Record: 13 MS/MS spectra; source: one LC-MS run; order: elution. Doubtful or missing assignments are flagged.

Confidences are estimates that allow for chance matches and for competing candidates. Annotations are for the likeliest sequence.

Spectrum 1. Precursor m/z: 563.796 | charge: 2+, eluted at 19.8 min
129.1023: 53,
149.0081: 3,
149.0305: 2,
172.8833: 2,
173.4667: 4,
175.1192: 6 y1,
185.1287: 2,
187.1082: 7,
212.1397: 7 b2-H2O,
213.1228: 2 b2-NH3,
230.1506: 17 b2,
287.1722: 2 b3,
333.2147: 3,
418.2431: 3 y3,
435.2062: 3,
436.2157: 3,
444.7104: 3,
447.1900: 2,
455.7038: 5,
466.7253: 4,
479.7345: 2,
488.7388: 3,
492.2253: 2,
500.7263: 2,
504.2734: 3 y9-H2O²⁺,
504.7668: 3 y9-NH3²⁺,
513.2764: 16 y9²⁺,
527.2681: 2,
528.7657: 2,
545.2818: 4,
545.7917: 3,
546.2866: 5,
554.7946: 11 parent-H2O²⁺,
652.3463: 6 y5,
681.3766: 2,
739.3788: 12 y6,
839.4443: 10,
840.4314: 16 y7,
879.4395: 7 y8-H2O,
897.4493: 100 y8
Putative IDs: {"TKGTSSFGK(cm)R": "75%", "anything else": "25%"}
Neutral mass: 1125.577 Da

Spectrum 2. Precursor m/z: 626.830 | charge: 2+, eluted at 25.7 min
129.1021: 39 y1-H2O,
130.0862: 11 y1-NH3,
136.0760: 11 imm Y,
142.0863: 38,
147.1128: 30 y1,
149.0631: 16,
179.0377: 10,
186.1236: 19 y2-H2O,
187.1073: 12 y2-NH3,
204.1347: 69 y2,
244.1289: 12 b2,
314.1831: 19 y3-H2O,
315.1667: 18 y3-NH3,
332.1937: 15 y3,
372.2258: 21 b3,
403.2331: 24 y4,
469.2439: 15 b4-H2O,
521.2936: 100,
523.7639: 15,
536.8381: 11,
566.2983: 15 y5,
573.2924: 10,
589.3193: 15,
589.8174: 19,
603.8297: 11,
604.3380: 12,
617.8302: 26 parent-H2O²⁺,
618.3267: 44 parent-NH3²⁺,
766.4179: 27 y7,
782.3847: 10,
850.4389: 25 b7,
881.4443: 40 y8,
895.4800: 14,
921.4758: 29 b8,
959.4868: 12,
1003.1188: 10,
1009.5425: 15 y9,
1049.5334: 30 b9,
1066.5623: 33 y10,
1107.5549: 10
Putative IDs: {"K(cm)GKDSLYAQGK": "75%", "anything else": "25%"}
Neutral mass: 1251.645 Da

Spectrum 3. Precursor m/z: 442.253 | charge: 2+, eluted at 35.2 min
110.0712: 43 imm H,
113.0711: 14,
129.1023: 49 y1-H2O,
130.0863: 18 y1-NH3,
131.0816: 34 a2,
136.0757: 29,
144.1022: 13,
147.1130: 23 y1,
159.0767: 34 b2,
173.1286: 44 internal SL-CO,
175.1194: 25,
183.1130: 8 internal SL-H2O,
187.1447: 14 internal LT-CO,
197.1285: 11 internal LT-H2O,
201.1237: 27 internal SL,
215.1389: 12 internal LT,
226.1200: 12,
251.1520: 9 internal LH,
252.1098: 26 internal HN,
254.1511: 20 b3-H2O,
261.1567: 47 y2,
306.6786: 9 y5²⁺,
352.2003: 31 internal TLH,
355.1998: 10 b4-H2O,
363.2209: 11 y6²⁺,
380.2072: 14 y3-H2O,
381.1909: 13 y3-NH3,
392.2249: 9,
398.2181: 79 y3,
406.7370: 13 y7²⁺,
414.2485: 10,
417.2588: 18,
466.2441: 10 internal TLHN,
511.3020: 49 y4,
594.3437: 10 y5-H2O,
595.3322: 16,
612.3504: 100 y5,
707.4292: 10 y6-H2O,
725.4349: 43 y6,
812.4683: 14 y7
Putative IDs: {"ASLTLHNK": "99%"}
PTMs: none; Explained intensity: 85%; Neutral mass: 882.491 Da; Specificity: one end was not made by the enzyme

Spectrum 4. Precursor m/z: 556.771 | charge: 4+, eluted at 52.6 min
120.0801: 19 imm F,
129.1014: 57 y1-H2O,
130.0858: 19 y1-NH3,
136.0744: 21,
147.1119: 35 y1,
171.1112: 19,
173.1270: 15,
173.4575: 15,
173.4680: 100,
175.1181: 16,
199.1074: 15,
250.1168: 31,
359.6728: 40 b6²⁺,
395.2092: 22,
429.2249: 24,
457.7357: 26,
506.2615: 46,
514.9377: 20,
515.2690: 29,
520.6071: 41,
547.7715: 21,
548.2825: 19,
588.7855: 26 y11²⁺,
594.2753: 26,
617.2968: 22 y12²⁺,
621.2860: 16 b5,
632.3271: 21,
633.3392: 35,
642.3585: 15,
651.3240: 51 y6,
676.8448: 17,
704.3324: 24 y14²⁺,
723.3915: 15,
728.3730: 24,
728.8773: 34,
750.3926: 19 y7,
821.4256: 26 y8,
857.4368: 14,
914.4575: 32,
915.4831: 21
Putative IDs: {"FSKEEPVSSGPEEAVGK(cm)SSSK": "35%", "anything else": "65%"}
Neutral mass: 2223.055 Da

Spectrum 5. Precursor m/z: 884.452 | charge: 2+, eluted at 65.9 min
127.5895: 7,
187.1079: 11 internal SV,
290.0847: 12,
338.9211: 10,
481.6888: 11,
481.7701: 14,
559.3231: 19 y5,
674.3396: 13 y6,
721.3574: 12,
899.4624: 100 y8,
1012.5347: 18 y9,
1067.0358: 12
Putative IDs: {"GLSQNQQIPQN(deam)SVTPR": "90%"}
PTMs: deamidation on N11; Explained intensity: 67%; Neutral mass: 1766.889 Da

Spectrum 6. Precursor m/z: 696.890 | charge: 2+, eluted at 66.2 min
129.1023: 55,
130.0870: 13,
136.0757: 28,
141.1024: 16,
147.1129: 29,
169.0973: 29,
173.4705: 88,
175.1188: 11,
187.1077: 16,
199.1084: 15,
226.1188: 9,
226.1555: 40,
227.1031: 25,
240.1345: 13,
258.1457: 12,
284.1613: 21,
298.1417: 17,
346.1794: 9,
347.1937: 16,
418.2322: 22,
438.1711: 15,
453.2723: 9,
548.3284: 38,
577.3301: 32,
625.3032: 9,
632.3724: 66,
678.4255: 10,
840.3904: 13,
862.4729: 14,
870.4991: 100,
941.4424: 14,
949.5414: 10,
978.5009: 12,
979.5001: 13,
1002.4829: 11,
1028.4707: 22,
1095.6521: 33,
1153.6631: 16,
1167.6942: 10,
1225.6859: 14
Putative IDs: none found
Neutral mass: 1391.765 Da

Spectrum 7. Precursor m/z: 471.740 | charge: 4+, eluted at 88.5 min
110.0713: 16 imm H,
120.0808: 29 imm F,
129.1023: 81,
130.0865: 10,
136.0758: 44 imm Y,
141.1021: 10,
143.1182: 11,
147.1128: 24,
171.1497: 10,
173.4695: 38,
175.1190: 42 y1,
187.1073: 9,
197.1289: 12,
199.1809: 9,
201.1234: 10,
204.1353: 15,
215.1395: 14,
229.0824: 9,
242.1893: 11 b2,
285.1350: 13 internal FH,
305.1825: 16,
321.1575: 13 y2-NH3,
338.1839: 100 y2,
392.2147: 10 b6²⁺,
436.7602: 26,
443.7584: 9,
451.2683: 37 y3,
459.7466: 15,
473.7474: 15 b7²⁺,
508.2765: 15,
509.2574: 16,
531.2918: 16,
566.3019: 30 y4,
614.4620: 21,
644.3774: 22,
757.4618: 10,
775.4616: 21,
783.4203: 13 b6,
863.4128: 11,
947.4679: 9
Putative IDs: {"LKQEFHYIEEDLYR picked at isotope +1": "98%"}
PTMs: none; Explained intensity: 44%; Neutral mass: 1882.931 Da (M+1 peak)

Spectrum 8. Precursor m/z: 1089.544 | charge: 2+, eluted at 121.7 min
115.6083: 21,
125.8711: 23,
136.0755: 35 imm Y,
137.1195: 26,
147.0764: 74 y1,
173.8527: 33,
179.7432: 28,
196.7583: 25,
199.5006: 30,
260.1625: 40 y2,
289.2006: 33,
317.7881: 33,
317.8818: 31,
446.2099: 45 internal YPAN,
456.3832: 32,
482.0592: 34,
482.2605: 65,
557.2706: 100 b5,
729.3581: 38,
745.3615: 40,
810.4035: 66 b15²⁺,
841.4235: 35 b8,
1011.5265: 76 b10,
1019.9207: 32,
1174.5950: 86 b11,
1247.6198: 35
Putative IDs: {"GRLDN(deam)GQVGLYPANYVEAIQ": "85%", "anything else": "15%"}
PTMs: deamidation on N5; Explained intensity: 50%; Neutral mass: 2177.073 Da

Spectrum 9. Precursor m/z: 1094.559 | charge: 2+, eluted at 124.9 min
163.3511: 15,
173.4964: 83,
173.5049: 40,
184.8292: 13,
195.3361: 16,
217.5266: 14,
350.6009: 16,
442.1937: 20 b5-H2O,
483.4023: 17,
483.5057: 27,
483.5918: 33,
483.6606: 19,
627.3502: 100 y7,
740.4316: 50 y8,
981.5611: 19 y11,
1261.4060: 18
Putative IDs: {"DSGISLEN(deam)GVYAAAVLPGSPAAK": "60%", "anything else": "40%"}
Neutral mass: 2187.103 Da

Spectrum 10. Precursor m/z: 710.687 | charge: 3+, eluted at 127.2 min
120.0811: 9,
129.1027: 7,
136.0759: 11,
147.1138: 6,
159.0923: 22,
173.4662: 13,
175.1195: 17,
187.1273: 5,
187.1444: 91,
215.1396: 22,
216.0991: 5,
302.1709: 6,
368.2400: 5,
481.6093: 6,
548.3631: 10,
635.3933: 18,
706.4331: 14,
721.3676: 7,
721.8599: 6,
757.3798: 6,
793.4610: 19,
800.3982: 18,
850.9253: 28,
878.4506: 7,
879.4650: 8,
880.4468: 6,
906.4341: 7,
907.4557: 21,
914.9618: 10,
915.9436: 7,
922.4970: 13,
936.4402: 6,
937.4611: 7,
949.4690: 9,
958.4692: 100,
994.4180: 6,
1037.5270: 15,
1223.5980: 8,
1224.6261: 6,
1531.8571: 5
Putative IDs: no peptide assigned
Neutral mass: 2129.039 Da

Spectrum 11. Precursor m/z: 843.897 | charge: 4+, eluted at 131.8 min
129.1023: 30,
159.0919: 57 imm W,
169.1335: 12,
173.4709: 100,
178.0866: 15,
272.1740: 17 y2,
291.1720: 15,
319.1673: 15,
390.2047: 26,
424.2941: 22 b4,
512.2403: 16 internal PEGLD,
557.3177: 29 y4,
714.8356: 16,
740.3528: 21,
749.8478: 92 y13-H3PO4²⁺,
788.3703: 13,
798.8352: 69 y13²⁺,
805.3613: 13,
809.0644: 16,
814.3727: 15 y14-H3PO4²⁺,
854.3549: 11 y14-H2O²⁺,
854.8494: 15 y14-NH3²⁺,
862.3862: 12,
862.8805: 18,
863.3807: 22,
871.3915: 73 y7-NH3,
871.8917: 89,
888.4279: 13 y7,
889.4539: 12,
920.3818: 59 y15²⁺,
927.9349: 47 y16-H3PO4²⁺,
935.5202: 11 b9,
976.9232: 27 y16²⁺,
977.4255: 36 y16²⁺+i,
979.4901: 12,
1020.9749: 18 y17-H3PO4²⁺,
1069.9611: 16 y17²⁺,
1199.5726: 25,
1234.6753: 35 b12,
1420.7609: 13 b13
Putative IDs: {"KVPVPEGLDLDAWINEPLS(ph)DSESEDERPR": "50%", "KVPVPEGLDLDAWINEPLSDS(ph)ESEDERPR": "30%", "KVPVPEGLDLDAWINEPLSDSES(ph)EDERPR": "10%", "anything else": "10%"}
Too few site-determining ions to place the modification firmly.
Neutral mass: 3371.559 Da

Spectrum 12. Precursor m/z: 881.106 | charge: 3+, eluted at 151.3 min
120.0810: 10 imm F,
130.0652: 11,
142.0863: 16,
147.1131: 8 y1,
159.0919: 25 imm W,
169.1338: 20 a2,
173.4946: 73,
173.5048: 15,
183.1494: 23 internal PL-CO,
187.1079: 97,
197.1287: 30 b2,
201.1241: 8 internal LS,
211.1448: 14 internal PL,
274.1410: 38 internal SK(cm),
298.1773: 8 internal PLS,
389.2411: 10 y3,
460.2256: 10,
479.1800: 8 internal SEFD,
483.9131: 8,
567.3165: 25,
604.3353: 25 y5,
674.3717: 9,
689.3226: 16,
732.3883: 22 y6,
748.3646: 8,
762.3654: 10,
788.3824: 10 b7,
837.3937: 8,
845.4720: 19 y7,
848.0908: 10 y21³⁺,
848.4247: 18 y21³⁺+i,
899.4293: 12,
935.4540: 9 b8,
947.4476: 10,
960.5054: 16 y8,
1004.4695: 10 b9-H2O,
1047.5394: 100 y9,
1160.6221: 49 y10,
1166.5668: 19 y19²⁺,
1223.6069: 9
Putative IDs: {"VPLSEFDFSWSK(cm)ISDIQSQLEK": "70%", "anything else": "30%"}
Neutral mass: 2640.296 Da

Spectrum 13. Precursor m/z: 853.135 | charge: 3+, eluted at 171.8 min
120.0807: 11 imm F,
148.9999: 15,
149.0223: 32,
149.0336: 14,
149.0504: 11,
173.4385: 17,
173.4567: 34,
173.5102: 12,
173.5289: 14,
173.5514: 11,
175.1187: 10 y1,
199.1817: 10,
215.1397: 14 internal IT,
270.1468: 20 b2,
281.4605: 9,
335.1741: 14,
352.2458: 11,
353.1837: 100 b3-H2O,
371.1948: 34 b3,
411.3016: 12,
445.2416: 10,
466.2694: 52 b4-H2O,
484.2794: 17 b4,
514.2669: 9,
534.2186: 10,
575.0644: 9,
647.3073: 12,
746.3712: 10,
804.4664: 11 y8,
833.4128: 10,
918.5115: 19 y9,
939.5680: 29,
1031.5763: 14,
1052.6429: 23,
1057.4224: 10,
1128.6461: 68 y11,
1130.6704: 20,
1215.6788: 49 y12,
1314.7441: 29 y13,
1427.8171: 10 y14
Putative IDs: {"(fo)-QITIIDSPSFIVSPLNSSSALALR": "40%", "anything else": "60%"}
Neutral mass: 2556.383 Da

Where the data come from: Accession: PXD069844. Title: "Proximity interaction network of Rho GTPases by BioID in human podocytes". The sample comes from Homo sapiens. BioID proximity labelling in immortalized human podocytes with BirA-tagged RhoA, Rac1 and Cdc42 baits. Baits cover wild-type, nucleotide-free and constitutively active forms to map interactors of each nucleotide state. The sample: material: immortalized podocytes, streptavidin pulldown; treatment: BioID bait Cdc42; genotype: wild type. Protease: trypsin. Instrument: Orbitrap Fusion.